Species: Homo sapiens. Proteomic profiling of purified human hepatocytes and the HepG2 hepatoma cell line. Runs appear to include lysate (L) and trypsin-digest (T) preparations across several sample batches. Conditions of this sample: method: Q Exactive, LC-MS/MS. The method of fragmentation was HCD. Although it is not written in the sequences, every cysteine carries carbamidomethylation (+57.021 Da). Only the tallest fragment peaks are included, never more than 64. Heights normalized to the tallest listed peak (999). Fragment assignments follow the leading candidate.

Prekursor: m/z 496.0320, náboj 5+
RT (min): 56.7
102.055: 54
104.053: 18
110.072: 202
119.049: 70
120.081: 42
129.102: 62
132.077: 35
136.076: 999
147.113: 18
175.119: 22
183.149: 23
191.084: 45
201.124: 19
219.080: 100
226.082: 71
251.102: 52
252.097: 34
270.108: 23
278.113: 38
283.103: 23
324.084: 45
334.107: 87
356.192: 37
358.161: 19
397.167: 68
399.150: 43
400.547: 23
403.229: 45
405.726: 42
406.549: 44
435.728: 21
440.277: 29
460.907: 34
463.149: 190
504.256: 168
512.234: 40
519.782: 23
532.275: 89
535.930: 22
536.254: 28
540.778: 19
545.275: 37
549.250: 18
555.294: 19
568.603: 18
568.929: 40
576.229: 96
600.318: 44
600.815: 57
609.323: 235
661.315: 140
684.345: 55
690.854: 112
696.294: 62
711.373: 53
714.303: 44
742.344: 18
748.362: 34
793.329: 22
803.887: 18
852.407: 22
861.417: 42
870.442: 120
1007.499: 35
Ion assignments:
136.08  imm Y
609.32  y10++
110.07  imm H
463.15  b4
504.26  y8++
870.44  y7
690.85  y11++
219.08  b2
576.23  b5
334.11  b3
129.10  y1-H2O
600.82  y10-NH3++
684.35  y5
102.06  imm E
191.08  a2
406.55  y10+++
600.32  y10-H2O++
399.15  b4-CH4SO
512.23  b5-CH4SO
278.11  internal-YN
1007.50  y8
748.36  y12++
460.91  y11+++
440.28  y3
270.11  b3-CH4SO
435.73  y7++
358.16  internal-DEL
555.29  y4
104.05  imm M
147.11  y1
803.89  y13-NH3++
Best match: M(ox)ADELYNQDYPIHSVEDRHK
Certainty: confident, 99%
Modifications: oxidation on M1; Molecular formula: C106H158N30O37S; Cleavages seen: 13 of 19; Source protein: Glycine amidinotransferase, mitochondrial (GATM, P50440); Organism: Homo sapiens; Measured neutral mass: 2475.124 Da; Order not fixed by the main ion series: M1-A2, Y6-Q8, P11-I12, S14-V15, R18-H19